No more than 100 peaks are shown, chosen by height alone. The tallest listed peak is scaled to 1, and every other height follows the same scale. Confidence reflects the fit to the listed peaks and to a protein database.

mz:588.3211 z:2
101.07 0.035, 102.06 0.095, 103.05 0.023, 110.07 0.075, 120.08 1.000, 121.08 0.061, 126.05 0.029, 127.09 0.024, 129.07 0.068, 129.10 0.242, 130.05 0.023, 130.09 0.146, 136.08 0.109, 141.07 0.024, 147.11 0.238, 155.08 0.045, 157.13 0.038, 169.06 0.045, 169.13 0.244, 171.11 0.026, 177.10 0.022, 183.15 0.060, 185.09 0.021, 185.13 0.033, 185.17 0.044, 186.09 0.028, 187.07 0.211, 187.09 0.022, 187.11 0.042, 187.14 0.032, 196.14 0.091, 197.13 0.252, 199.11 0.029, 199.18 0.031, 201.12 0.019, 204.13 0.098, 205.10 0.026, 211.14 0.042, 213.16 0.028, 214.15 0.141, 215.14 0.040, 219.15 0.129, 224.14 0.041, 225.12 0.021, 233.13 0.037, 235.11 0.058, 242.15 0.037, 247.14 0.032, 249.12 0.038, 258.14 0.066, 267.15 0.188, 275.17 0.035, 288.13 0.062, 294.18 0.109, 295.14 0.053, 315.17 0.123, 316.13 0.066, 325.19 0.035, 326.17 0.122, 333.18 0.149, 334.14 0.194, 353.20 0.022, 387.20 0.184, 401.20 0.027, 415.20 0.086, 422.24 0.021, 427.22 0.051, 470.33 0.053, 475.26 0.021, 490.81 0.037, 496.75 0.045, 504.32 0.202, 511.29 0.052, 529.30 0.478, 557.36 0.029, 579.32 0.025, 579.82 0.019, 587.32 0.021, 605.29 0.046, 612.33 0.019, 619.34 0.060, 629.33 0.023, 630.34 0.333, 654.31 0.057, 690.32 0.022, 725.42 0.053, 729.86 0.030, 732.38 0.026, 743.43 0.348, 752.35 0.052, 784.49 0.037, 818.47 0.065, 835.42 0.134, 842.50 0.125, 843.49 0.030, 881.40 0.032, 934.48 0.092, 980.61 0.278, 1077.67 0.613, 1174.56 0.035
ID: EGFVLTPVEGK
How sure: 99%
Modified residues: none
Elemental formula: C54H86N12O17
Monoisotopic mass: 1174.6234 Da
Share of listed intensity explained: 57%
Cleavages seen: 8 of 10
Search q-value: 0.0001
Protein: BOS complex subunit NOMO1 (nomo, X1WEJ6)
Species: Danio rerio
Neutral mass: 1174.628 Da
Order taken from the database: E1-G2, P7-V8
Explained peaks:
a1: 102.06
imm. F: 120.08
imm. F isotope: 121.08
y1-18: 129.10
y1-17: 130.09
y1: 147.11
b2-18: 169.06
internal PV-28: 169.13
internal TP-28: 171.11
internal GF-28: 177.10
internal VL-28: 185.17
b2: 187.07
y2-17: 187.11
internal LT-28: 187.14
internal PV: 197.13
internal TP: 199.11
y2: 204.13
internal GF: 205.10
internal VL: 213.16
internal LT: 215.14
internal FV-28: 219.15
internal FV: 247.14
y3-18: 315.17
b3-18: 316.13
internal PVE: 326.17
y3: 333.18
b3: 334.14
b4-18: 415.20
internal TPVE: 427.22
y5-18: 511.29
y5: 529.30
prec-18(2+): 579.32
y6-18: 612.33
b6-18: 629.33
y6: 630.34
y7-18: 725.42
y7: 743.43
y8: 842.50

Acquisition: The sample comes from Danio rerio. 25 larval heads lysed in LYSE buffer with beads and sonication; iST kit (PreOmics) digestion; C18 nano-LC (Ultimate 3000 RSLCnano) on Q Exactive, HCD; MaxQuant label-free quantification. Digestion was done with trypsin. Acquisition was done on Q Exactive. The peak lists were processed by MaxQuant, which moves fragments of known charge to their 1+ m/z.